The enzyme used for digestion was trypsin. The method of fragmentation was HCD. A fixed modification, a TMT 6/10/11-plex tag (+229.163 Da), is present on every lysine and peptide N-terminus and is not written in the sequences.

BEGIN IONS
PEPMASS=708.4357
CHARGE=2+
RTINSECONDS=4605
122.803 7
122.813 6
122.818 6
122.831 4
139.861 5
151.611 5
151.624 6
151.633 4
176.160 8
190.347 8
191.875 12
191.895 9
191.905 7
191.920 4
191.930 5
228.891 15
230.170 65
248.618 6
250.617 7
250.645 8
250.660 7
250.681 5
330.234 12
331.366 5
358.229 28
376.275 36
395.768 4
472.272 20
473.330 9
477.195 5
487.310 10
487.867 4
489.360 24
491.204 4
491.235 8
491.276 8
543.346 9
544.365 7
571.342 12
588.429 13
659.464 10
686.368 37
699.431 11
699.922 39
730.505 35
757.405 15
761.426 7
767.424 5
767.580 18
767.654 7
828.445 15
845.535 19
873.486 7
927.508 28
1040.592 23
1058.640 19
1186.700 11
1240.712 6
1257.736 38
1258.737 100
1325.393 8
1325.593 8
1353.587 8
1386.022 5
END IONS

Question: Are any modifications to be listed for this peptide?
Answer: No modification to report.

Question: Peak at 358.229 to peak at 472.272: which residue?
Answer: Here the gap is 114.043, a match for asparagine (N) with its residue mass of 114.043.

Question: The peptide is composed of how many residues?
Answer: 9 residues in total.

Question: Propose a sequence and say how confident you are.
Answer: QNVDAAVLK (firm, 99%)

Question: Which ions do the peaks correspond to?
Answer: 230.170 (cleaved tag), 699.922 (prec-NH3^2), 686.368 (b4), 376.275 (y1), 730.505 (y5), 927.508 (b7), 358.229 (b1), 489.360 (y2), 1040.592 (b8), 472.272 (b2), 1058.640 (y8), 845.535 (y6), 828.445 (b6), 757.405 (b5), 588.429 (y3), 571.342 (b3), 330.234 (y4^2), 699.431 (prec-H2O^2), 659.464 (y4), 543.346 (a3)

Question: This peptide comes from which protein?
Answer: cysteine desulfurase (BWR10_05620, A0AAC9LVI1), residues 285 to 293 (not unique: other genes encoding it, 2).